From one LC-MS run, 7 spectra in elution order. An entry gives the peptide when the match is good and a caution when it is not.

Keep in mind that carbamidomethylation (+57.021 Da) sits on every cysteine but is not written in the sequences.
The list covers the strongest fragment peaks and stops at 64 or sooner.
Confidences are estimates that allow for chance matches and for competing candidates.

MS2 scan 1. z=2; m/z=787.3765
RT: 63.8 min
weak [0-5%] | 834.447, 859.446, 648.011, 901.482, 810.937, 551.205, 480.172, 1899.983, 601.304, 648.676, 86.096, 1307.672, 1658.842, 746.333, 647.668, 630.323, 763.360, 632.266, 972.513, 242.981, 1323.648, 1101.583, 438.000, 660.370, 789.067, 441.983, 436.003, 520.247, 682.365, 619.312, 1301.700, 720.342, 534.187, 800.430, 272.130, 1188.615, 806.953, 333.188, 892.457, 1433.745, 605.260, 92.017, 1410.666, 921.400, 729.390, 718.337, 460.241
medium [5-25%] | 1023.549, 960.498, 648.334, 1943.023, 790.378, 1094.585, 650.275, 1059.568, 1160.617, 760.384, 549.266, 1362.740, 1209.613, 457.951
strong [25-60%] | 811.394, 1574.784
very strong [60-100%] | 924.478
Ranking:
#1 YSNDAVIYVTDASR (0.99)
Peak labels: immonium L/I at 86.096; y3 at 333.188; b4 at 480.172; b5-NH3 at 534.187; y5 at 549.266; b5 at 551.205; y6-H2O at 630.323; b6-H2O at 632.266; y6 at 648.334; b6 at 650.275; b7-NH3 at 746.333; b7 at 763.360; y7 at 811.394; y8 at 924.478; y9 at 1023.549; y10 at 1094.585; y11 at 1209.613; y12 at 1323.648; y13 at 1410.666

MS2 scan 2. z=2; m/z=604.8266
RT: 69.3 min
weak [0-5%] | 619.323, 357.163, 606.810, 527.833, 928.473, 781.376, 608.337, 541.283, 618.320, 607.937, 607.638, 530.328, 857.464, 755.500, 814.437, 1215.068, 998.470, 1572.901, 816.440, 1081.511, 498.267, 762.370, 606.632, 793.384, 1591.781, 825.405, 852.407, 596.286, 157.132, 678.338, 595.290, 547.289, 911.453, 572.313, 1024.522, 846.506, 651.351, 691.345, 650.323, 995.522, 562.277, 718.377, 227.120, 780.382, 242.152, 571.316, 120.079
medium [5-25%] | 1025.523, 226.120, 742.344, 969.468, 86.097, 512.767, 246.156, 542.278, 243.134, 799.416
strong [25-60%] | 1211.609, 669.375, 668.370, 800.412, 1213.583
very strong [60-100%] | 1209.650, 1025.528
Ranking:
#1 ALPQMPPLDAR (0.90)
Peak labels: immonium L/I at 86.097; a2 at 157.132; y2 at 246.156; y9^2 at 512.767; b5 at 541.283; y5 at 571.316; y6-NH3 at 651.351; y6 at 668.370; y7 at 799.416; y9 at 1024.522

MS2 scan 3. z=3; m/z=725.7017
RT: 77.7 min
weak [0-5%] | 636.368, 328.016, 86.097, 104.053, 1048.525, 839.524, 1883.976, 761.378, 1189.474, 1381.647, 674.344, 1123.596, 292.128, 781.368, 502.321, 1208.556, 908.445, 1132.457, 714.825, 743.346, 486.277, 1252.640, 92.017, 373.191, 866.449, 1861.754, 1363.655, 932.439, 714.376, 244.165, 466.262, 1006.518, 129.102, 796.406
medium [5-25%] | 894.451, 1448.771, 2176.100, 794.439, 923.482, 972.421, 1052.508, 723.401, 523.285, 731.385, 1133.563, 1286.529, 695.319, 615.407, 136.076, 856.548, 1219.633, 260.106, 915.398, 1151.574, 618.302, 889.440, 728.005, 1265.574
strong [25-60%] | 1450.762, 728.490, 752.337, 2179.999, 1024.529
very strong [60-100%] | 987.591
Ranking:
#1 YQSPKDGLYVTEASIGATFK (0.99)
Peak labels: immonium L/I at 86.097; y1-H2O at 129.102; immonium Y at 136.076; b2 at 292.128; y4 at 466.262; y5 at 523.285; b11-NH3^2 at 618.302; y6 at 636.368; y7 at 723.401; y8 at 794.439; b8 at 889.440; y9 at 923.482; y19^2 at 1006.518; y10 at 1024.529; b9 at 1052.508; y11 at 1123.596; b10-H2O at 1133.563; b10 at 1151.574; b12-H2O at 1363.655; b12 at 1381.647; y18 at 1883.976

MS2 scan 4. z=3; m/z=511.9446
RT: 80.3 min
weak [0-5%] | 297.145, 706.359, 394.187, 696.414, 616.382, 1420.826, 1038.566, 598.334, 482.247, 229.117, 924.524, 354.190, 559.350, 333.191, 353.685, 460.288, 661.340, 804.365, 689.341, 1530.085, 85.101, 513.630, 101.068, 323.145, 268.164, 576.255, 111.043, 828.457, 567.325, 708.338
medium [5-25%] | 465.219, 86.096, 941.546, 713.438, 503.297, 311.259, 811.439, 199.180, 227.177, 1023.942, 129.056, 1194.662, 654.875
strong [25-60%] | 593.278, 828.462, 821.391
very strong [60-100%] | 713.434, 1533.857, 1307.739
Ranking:
#1 GHQAAQLDPLGLWK (0.99)
Peak labels: immonium L/I at 86.096; int. LD at 229.117; int. PLG at 268.164; b6^2 at 297.145; b3 at 323.145; y2 at 333.191; b7^2 at 353.685; b4 at 394.187; b5 at 465.219; y4 at 503.297; int. PLGLW at 567.325; b6-NH3 at 576.255; b6 at 593.278; y5 at 616.382; b7-NH3 at 689.341; y6-NH3 at 696.414; b7 at 706.359; y6 at 713.434; b8-NH3 at 804.365; y7-NH3 at 811.439; b8 at 821.391; y7 at 828.462; y8-NH3 at 924.524; y8 at 941.546; y11-NH3 at 1194.662
Likely also present: ILLGVNIDHVATLR, 3+, precursor 511.98. Ions: b2 at 227.177; y4 at 460.288; y9 at 1038.566; y12 at 1307.739; y13 at 1420.826

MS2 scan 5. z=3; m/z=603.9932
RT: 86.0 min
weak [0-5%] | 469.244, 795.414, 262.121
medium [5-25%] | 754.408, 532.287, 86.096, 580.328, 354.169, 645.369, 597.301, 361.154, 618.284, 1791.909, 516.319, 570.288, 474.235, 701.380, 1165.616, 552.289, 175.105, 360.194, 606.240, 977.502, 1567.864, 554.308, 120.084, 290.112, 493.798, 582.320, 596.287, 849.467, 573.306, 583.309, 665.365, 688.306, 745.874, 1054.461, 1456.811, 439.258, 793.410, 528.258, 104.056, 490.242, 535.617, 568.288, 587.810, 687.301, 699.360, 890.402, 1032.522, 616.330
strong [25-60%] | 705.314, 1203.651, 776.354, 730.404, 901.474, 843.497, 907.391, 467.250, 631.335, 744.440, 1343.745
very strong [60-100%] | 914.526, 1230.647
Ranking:
#1 (-17.03)-QIELIEDGGKVIQQTR (0.90)
Peak labels: immonium L/I at 86.096; b3 at 354.169; a4 at 439.258; b4 at 467.250; y9^2 at 493.798; y4 at 532.287; b5 at 580.328; b11^2 at 583.309; b12-NH3^2 at 631.335; y5 at 645.369; y6 at 744.440; b11 at 1165.616; y11 at 1230.647; y12 at 1343.745; y13 at 1456.811; y14-H2O at 1567.864
Likely also present: EAQQLLAFMASEEGQR, 3+, precursor 603.29. Ions: b5 at 570.288; y5 at 618.284; y6 at 705.314; b7 at 754.408; y7 at 776.354; y8 at 907.391; b9 at 1032.522; y9 at 1054.461

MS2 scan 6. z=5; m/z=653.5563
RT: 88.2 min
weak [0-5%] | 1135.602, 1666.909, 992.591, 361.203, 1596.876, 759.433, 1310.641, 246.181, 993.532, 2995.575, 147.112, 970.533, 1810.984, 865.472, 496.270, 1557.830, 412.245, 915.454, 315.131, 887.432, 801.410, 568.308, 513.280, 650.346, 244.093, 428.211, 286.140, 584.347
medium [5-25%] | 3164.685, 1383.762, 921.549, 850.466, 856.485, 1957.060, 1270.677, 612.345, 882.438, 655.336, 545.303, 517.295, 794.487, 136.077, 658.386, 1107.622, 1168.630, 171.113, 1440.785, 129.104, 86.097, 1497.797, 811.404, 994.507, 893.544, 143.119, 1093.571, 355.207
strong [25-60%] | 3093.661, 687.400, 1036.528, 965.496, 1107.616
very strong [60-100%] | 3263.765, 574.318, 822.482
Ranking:
#1 VAVDTGKLDDAAAELKAIADKPTNPTLGEIAR (0.90)
Peak labels: immonium L/I at 86.097; a2 at 143.119; b2 at 171.113; y5 at 545.303; y6 at 658.386; y7 at 759.433; y8 at 856.485; y9 at 970.533; y11 at 1168.630; y29^2 at 1497.797; y16 at 1666.909; y30 at 3093.661; y31 at 3164.685

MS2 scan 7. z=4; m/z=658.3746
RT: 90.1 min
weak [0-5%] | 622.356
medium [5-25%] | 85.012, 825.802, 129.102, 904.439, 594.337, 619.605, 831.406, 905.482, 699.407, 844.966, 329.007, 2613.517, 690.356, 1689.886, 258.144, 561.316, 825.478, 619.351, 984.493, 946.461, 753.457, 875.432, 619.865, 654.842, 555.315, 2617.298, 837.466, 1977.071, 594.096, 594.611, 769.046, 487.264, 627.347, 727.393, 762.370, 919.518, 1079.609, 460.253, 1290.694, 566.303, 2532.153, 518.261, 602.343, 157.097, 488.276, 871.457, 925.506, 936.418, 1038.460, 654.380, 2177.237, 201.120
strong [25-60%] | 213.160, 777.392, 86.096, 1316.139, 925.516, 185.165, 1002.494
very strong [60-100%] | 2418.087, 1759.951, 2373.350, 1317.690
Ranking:
#1 GVTPVAAQVTGTIKDLGGKSEILTFK (0.60)
Peak labels: immonium L/I at 86.096; a2 at 129.102; b2 at 157.097; b3 at 258.144; y24^4 at 619.351; y24^4+i at 619.605; y15^2 at 825.478; y7 at 837.466; y16-H2O^2 at 844.966; y10 at 1079.609; y12-NH3 at 1290.694; y21 at 2177.237; y23 at 2373.350

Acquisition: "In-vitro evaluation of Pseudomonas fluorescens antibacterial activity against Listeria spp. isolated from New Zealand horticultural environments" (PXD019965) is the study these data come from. Source organism: Pseudomonas fluorescens. Cultures grown 24 h in BHI broth, pelleted; whole-cell lysates urea-denatured, cysteines alkylated with iodoacetamide, trypsin digested; nanoLC-MS/MS on TripleTOF 6600 with information-dependent acquisition, ProteinPilot search against UniProt P. fluorescens. Sample details: material: cells; medium: BHI broth; time: 24 h growth; extract: whole-cell lysate, tryptic digest. The peptides come from proteins digested with trypsin. Recorded on TripleTOF 6600.